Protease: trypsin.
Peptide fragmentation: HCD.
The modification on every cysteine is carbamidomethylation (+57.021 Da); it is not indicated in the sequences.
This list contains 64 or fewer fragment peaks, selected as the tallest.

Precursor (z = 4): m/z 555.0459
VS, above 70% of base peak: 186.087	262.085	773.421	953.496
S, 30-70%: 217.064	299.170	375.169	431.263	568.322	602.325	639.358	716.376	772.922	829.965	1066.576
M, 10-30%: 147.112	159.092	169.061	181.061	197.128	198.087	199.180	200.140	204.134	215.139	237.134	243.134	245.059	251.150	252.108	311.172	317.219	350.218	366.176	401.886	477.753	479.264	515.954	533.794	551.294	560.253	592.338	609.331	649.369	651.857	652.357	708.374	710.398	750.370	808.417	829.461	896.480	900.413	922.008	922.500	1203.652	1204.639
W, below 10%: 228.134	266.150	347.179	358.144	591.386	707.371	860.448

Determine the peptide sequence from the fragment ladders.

The precursor ion (m/z 555.0459, charge 4+) has a neutral mass of 2216.154 Da.

Reading from the C-terminal end, the y series starts at water plus a proton (19.018):
y1 147.112: +128.094 = K
y2 204.134: +57.022 = G
y3 317.219: +113.085 = L/I
y4 431.263: +114.044 = N
y5 568.322: +137.059 = H
y6 639.358: +71.036 = A
y7 710.398: +71.040 = A
y8 896.480: +186.082 = W
y9 953.496: +57.016 = G
y10 1066.576: +113.080 = L/I
y11 1203.652: +137.076 = H
Going from the last y ion to the whole peptide (MH+): 1013.51 = a gap of unknown composition

b series | from N-terminus | start H+ (1.007):
b2 262.085: +261.078 = a gap consistent with C(+57.02) + T, or M(+15.99) + N
b3 375.169: +113.084 = L/I
b5 560.253: +185.084 = a gap consistent with A + N, or G + Q

Joining the ladders at b 560.253 and y 1203.652: 454.26 = a gap of unknown composition

So far the sequence reads [gap 261.078]L[gap 185.084][gap 454.26]HLGWAAHNLGK, with masses in place of the unread parts. Any L could be I.

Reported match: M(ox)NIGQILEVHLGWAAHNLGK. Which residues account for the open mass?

M(ox)N accounts for the 261.078 gap (calc. 261.078).
GQ accounts for the 185.084 gap (calc. 185.080).
ILEV accounts for the 454.26 gap (calc. 454.279).
Its calculated mass is 2216.152 Da, and the precursor gives 2216.154.

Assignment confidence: 99%
Assignments: y1 147.112; imm. W 159.092; int. GQ 186.087; b2-CH4SO 198.087; int. NI-CO 200.140; y2 204.134; int. LE-CO 215.139; int. NI 228.134; int. VH 237.134; int. LE 243.134; b2-NH3 245.059; int. HL 251.150; int. HN 252.108; b2 262.085; int. IGQ 299.170; b3-CH4SO 311.172; y3 317.219; a3 347.179; int. VHL 350.218; b3-NH3 358.144; int. EVH 366.176; b3 375.169; y11+++ 401.886; y4 431.263; int. LEVH 479.264; y10++ 533.794; y5-NH3 551.294; b5 560.253; y5 568.322; y11++ 602.325; y6 639.358; y12++ 651.857; b12-H2O++ 652.357; y13-H2O++ 707.371; y7 710.398; y13++ 716.376; y14++ 772.922; y14++ 13C 773.421; y15++ 829.461; y8 896.480; y17++ 922.008; y9 953.496; y10 1066.576; y11 1203.652